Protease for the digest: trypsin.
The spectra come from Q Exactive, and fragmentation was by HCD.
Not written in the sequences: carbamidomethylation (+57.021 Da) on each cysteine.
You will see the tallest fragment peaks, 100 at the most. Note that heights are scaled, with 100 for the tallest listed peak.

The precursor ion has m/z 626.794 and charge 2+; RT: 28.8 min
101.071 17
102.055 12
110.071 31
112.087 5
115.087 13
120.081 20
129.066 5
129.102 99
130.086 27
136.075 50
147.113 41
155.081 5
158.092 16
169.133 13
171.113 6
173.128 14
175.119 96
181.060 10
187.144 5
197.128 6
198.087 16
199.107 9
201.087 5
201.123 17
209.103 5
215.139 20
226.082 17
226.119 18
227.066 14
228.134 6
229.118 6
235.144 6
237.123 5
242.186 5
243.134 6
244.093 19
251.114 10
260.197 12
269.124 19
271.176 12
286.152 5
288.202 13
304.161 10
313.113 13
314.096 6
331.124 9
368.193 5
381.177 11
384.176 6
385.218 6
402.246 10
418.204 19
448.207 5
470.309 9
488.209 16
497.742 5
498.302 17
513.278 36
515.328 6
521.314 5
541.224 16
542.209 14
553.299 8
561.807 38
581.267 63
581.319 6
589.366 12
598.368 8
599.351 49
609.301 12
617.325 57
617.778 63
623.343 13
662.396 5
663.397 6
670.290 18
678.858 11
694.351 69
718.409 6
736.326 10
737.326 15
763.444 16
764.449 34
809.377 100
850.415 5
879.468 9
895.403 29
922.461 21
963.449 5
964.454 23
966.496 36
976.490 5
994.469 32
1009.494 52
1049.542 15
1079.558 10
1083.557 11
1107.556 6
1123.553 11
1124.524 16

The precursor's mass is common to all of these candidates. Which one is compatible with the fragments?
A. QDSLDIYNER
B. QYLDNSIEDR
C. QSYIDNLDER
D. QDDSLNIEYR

A; QDSLDIYNER. Match counts for b and y ions: 11 for A, 3 for B, 4 for C and 5 for D.

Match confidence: 0.99
Annotation:
  101.071 a1
  102.055 Imm-E
  112.087 Imm-R-NH3
  136.075 Imm-Y
  158.092 y1-NH3
  175.119 y1
  226.082 b2-H2O
  227.066 b2-NH3
  244.093 b2
  286.152 y2-H2O
  304.161 y2
  313.113 b3-H2O
  314.096 b3-NH3
  331.124 b3
  418.204 y3
  541.224 b5-H2O
  542.209 b5-NH3
  581.267 y4
  694.351 y5
  809.377 y6
  922.461 y7
  1009.494 y8
  1124.524 y9